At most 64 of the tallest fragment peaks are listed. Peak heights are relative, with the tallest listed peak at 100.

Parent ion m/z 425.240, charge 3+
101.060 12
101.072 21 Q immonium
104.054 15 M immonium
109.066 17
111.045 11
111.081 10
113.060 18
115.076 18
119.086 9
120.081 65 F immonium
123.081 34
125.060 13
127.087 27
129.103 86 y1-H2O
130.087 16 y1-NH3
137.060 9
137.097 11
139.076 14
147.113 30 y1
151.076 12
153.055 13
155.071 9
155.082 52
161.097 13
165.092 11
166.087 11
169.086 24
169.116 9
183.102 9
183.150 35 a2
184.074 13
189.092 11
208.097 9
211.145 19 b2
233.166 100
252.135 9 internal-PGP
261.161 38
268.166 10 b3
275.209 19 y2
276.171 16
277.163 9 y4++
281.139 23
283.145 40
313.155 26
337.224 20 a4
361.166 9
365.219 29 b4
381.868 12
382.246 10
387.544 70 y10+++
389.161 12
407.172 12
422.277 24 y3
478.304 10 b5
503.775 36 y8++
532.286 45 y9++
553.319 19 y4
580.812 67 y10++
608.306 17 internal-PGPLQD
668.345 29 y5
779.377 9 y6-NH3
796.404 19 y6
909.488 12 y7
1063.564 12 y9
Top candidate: LPGPLQDMFKK
Match confidence: 99%
Other possibilities: none found
PTMs: none; Intensity explained: 52%; Bonds covered: 10 of 10; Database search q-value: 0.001; Order not shown by the fragments: none

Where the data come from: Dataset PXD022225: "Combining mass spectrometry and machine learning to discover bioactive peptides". The biological source of the sample is Mus musculus. Sample conditions: material: brain; strain: C57BL/KS; genotype: Lepr db/+; health: lean control; time: age 15 weeks. Measurement was carried out with no protease digestion. The peptide ions were fragmented by HCD.